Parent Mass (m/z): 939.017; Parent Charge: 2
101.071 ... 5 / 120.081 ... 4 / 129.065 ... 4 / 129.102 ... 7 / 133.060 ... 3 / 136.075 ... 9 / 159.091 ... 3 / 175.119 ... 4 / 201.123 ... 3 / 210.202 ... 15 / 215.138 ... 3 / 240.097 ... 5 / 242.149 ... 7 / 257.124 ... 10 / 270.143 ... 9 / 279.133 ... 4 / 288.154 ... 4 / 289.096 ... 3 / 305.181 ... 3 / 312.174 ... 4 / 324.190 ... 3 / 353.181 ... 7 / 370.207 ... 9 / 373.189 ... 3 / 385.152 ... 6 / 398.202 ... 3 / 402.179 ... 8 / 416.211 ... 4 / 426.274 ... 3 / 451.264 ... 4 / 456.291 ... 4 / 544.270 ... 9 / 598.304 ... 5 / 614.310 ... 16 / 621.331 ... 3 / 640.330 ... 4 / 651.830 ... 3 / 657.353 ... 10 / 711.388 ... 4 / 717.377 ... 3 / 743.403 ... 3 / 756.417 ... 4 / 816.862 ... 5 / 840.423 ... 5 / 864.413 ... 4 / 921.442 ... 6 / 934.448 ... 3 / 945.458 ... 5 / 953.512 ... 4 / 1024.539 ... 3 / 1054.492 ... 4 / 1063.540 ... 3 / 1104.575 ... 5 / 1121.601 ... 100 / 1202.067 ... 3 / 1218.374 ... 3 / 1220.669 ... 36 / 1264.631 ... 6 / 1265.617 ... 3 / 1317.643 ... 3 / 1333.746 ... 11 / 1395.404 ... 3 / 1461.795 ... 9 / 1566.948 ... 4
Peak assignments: y_1 (175.119) | y_2 (312.174) | y_5 (598.304) | y_6 (711.388) | y_7 (840.423) | y_8 (953.512) | y_9 (1024.539) | y_10 (1121.601) | y_11 (1220.669) | y_12 (1333.746) | y_13 (1461.795) | b_3 (288.154) | b_4 (416.211) | b_5 (544.270) | b_6 (657.353) | b_7 (756.417) | y_10-NH3 (1104.575) | b_3-H2O (270.143) | b_4-H2O (398.202) | b_6-NH3 (640.330) | SI internal (201.123) | IQ internal (242.149) | QQ internal (257.124) | IQQ internal (370.207) | imm(Q) (101.071)
Sequences that fit:
  SSIQQIVPALELANTHR (prob. 99%)
Modifications: none | Chemical formula: C81H137N25O26 | Monoisotopic mass: 1876.0167 Da | Explained intensity: 59% | Cleavages seen: 12 of 16 | Protein match: 60 kDa heat shock protein, mitochondrial-like (LOC116296731, A0A6P8HZE9) | Cleavage: one end was not made by the enzyme

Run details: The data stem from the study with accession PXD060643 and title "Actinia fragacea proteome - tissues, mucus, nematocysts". Taxon: Actinia fragacea. Recorded for this sample: extract: SDT buffer protein extract, trypsin digest. Protease: trypsin. For these measurements the instrument was Q Exactive HF.